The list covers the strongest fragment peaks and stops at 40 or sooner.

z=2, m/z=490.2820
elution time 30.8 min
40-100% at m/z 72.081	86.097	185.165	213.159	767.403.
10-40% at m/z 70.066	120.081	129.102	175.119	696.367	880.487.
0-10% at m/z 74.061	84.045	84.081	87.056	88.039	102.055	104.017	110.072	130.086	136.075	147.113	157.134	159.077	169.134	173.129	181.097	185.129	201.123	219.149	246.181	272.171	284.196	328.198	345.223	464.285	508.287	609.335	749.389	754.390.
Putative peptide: VLASTYGIR - high
Formula: C44H74N12O13
Theoretical neutral mass: 978.5498 Da
Precursor mass error: -0.4 ppm
Matched intensity: 82%
Backbone bonds with an ion: 7 of 8
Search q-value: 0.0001
Protein's organism: Toxoplasma gondii
Peak labels: a2 (185.17), y7 (767.40), imm V (72.08), imm L/I (86.10), b2 (213.16), y6 (696.37), y8 (880.49), y1 (175.12), y5 (609.34), y4 (508.29), int. LA-CO (157.13), imm Y (136.08), y3 (345.22), int. LA (185.13), y7-H2O (749.39), b3 (284.20), y3-NH3 (328.20), int. AS (159.08), imm T (74.06)

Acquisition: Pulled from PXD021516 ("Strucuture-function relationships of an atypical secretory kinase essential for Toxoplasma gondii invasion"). Biological source: Toxoplasma gondii GT1. Digestion: trypsin. Measured on Q Exactive Plus.